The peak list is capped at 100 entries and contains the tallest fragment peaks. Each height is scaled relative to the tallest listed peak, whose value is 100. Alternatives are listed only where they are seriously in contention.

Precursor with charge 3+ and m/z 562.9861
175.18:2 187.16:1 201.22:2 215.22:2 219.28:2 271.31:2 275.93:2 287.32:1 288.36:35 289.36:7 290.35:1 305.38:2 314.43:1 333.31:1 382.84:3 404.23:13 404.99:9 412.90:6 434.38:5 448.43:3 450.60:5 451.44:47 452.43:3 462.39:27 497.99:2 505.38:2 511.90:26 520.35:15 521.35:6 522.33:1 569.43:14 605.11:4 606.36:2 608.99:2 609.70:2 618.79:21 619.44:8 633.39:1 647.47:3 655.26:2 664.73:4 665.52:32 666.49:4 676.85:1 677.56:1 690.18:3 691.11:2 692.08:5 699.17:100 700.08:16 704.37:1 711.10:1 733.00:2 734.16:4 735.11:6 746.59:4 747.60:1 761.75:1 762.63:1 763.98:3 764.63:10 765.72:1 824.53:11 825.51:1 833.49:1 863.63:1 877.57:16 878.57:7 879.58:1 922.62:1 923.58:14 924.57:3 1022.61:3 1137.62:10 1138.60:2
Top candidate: (itraq8)-EATW(diox)VVDVK(itraq8) [90%]
Modified residues: an iTRAQ 8-plex tag on the N-terminus, dioxidation on W4 and an iTRAQ 8-plex tag on K9; Monoisotopic mass: 1685.9450 Da; Mass error: -5.0 ppm; Bonds covered: 6 of 8; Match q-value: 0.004; Residues the ladder does not order: E1-A2, T3-W4
Peaks accounted for: 451.44 y_1 | 275.93 y_2²⁺ | 665.52 y_3 | 764.63 y_4 | 382.84 y_4²⁺ | 863.63 y_5 | 505.38 b_2 | 824.53 b_4 | 412.90 b_4²⁺ | 923.58 b_5 | 462.39 b_5²⁺ | 1022.61 b_6 | 511.90 b_6²⁺ | 1137.62 b_7 | 569.43 b_7²⁺ | 647.47 y_3-H2O | 746.59 y_4-H2O | 618.79 b_8²⁺ or y_8-H2O²⁺ | 452.43 y_1 isotope | 666.49 y_3 isotope | 747.60 y_4-H2O isotope | 765.72 y_4 isotope | 825.51 b_4 isotope | 924.57 b_5 isotope | 1138.60 b_7 isotope

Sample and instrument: Source organism: Rattus rattus. Peptides were produced with trypsin as the protease. The spectra come from LTQ Orbitrap Velos, and fragmentation was by CID. Low-resolution MS/MS; allow 0.5 m/z on fragment masses.